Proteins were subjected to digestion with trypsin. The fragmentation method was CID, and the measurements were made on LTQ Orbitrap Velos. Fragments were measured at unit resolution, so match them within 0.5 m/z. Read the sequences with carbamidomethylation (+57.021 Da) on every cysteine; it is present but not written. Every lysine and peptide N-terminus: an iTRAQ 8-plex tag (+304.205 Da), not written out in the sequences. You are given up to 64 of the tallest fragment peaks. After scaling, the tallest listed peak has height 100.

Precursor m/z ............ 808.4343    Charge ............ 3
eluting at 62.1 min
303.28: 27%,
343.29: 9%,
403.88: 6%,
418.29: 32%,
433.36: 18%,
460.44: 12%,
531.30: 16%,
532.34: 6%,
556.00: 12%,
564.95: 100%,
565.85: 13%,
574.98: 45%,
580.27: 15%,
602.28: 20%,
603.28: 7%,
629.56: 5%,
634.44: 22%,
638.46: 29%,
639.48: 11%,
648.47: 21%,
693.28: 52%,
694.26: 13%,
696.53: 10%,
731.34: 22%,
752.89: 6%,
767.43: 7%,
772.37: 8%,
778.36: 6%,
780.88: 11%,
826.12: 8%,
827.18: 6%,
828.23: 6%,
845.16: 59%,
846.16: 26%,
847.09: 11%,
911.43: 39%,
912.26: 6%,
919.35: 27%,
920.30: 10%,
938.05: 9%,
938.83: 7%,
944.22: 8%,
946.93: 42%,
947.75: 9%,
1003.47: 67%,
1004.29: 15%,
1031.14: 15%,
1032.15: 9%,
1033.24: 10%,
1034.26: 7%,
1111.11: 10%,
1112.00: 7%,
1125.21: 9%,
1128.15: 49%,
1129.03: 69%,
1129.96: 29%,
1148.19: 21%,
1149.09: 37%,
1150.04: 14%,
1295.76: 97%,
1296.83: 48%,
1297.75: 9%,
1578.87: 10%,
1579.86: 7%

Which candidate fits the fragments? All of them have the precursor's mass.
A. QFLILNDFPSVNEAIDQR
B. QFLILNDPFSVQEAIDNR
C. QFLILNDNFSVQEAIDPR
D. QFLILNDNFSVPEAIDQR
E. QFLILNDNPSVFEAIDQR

QFLILNDFPSVNEAIDQR, candidate A. b and y ions that find a matching peak: 20 for A, 13 for B, 9 for C, 14 for D and 14 for E.

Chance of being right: 99%
Ion assignments: 303.28: y2; 403.88: b4++; 418.29: y3; 433.36: b1; 460.44: b5++; 531.30: y4; 532.34: y4 isotope; 556.00: y10-H2O++; 564.95: y10++; 574.98: b7++; 580.27: b2; 602.28: y5; 603.28: y5 isotope; 638.46: y11++; 648.47: b8++; 693.28: b3; 694.26: b3 isotope; 731.34: y6; 752.89: y13++; 778.36: a4; 780.88: b11-H2O++; 845.16: y7; 846.16: y7 isotope; 911.43: b13++; 919.35: b5; 920.30: b5 isotope; 938.05: b14-H2O++; 946.93: b14++; 1003.47: b15++; 1125.21: b17++; 1295.76: b8; 1296.83: b8 isotope; 1578.87: b11; 1579.86: b11 isotope